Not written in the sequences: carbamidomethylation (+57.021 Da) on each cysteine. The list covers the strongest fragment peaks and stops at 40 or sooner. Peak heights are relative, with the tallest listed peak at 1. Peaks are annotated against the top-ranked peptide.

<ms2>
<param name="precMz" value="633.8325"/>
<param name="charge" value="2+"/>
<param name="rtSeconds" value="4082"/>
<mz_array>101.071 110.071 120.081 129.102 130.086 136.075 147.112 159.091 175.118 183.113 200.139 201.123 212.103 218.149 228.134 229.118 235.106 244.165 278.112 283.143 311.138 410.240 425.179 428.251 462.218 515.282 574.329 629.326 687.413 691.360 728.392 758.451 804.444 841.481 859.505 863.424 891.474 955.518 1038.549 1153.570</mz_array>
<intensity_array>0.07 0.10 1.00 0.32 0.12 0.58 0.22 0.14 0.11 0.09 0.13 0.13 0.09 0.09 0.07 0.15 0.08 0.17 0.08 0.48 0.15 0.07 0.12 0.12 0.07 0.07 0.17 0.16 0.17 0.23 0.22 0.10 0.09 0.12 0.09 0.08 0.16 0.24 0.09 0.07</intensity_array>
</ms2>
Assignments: 120.081 = imm F, 129.102 = y1-H2O, 130.086 = y1-NH3, 147.112 = y1, 200.139 = y2-H2O, 201.123 = a2, 218.149 = y2, 229.118 = b2, 462.218 = y4, 691.360 = y6, 804.444 = y7, 891.474 = y8, 1038.549 = y9, 1153.570 = y10
Likeliest peptide: LDFSITKDEAK
Assignment confidence: confident
Other contenders: none close
Molecular formula: C56H91N13O20
Precursor mass error: +0.1 ppm
Bond coverage: 8 of 10
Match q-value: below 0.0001
Measured neutral mass: 1265.650 Da
Residues whose order the peaks leave open: T6-K7, D8-E9

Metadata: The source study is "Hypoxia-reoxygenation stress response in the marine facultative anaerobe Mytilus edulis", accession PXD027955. The sample was obtained from Mytilus edulis. Experimental condition: material: digestive gland mitochondria; extract: phosphoprotein enrichment; treatment: hypoxia-reoxygenation (10 min anoxia, 15 min reoxygenation). Digestion enzyme: trypsin. The instrument was Q Exactive.